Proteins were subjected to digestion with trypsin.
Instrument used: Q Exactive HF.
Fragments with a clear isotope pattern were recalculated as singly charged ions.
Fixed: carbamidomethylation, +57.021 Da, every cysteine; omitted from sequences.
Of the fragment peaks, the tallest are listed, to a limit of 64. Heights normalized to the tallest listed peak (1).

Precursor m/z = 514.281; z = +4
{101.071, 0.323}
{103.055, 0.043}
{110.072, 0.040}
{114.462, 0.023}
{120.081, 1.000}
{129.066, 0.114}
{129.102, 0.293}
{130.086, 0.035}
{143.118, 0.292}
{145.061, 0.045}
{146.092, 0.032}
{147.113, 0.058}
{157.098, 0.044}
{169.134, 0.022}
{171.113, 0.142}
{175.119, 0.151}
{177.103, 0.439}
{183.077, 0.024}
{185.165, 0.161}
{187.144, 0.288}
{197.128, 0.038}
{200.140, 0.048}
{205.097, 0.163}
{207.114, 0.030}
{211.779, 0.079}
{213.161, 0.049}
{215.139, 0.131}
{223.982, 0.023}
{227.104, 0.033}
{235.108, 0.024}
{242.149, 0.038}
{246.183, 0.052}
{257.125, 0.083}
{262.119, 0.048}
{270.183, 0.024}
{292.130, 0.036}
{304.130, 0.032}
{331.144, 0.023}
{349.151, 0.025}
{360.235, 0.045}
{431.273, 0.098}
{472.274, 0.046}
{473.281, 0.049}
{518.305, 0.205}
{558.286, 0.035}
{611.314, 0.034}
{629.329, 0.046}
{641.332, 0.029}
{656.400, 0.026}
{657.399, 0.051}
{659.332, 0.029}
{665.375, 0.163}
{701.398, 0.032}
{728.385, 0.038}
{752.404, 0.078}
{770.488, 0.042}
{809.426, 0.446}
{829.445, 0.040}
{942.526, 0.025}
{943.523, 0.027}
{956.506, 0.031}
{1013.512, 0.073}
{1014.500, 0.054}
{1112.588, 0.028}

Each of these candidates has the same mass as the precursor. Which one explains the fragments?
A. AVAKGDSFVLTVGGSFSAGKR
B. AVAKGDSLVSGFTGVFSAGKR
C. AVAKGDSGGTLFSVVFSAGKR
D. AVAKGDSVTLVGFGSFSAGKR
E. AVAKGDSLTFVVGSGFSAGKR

Select D (AVAKGDSVTLVGFGSFSAGKR).

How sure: firm
Fragment matches: 101.07 internal AG-CO | 120.08 imm. F | 129.07 internal AG | 129.10 internal VG-CO | 143.12 a2 | 145.06 internal GS | 157.10 internal VG | 171.11 b2 | 175.12 y1 | 177.10 internal GF-CO | 185.17 internal LV-CO | 187.14 internal TL-CO | 197.13 internal TL-H2O | 200.14 internal AK | 205.10 internal GF | 207.11 internal SF-CO | 213.16 internal LV | 215.14 internal TL | 235.11 internal SF | 242.15 b3 | 262.12 internal GFG | 270.18 internal LVG | 292.13 internal FGS | 349.15 internal GFGS | 360.24 y3 | 431.27 y4 | 518.31 y5 | 611.31 b7-H2O | 629.33 b7 | 665.38 y6 | 728.39 b8 | 752.40 y7 | 809.43 y8 | 829.45 b9 | 942.53 b10 | 943.52 b10 isotope | 956.51 y9 | 1013.51 y10 | 1112.59 y11